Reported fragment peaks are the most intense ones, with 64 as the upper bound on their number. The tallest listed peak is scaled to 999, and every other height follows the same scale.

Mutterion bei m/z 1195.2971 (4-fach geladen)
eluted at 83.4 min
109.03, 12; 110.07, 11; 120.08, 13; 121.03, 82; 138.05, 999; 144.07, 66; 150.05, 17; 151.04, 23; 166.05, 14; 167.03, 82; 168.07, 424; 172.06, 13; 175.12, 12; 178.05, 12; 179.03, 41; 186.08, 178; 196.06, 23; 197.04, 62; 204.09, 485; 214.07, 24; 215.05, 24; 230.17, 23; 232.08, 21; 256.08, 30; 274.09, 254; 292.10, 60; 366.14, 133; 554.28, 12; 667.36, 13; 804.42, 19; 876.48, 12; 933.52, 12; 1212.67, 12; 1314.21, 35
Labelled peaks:
ion	m/z
immonium H	110.07
immonium F	120.08
oxonium HexNAc fragment	138.05
oxonium HexNAc fragment	144.07
oxonium HexNAc-2H2O	168.07
y1	175.12
oxonium HexNAc-H2O	186.08
oxonium HexNAc	204.09
cleaved tag	230.17
oxonium HexHexNAc	366.14
y4	554.28
y5	667.36
y6	804.42
Y1(3+)	876.48
b7	933.52
Y0(2+)	1212.67
Y1(2+)	1314.21
Peptide call: (+229.16)-LGSFEGLVNLTFIHLQHNR plus an N-glycan near 2353 Da; its composition is open, taking the precursor as the M+1 isotope peak - very likely
Precursor neutral mass: 4777.159 Da

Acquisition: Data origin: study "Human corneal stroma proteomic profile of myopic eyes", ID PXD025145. The origin of the sample is Homo sapiens. Sample details: run type: fraction series; material: corneal stroma tissue (surgical lenticule); clinical group: myopia; tmt channels: low myopia (3 pools) and high myopia (3 pools); fraction: fraction 14. The sample was digested using trypsin. Fragmentation was carried out by HCD, with Q Exactive as the instrument.